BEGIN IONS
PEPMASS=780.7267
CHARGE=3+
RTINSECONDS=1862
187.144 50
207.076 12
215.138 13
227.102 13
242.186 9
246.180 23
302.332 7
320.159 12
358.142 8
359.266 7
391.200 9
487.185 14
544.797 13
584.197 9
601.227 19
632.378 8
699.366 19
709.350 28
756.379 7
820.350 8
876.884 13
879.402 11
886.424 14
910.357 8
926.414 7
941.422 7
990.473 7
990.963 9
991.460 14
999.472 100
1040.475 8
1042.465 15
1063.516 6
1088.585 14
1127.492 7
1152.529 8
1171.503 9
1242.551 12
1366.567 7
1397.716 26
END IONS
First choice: TLKPEMENPPDAGRGDC(cam)IIVK (confidence 90%)
Mass error: -1.3 ppm
Matched intensity: 71%
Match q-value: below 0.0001
Peak annotations:
a2	187.144
b2	215.138
int. PE	227.102
int. LK	242.186
y2	246.180
int. PEM	358.142
y3	359.266
int. PEME	487.185
y10²⁺	544.797
int. PEMEN	601.227
y5	632.378
y13²⁺	699.366
y19³⁺	709.350
y14²⁺	756.379
y16²⁺	886.424
y18-H2O²⁺	990.473
y18-NH3²⁺	990.963
b18²⁺	991.460
y18²⁺	999.472
y19²⁺	1063.516
y10	1088.585
y13	1397.716

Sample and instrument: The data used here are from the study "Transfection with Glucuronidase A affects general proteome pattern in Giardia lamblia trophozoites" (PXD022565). The sample under study is from Giardia duodenalis assemblage B. Sample details: strain: WBC6; material: trophozoites; genotype: wild type (untransfected); medium: modified TYI-S-33. Digested with trypsin. For these measurements the instrument was Q Exactive HF and fragmentation was done by HCD.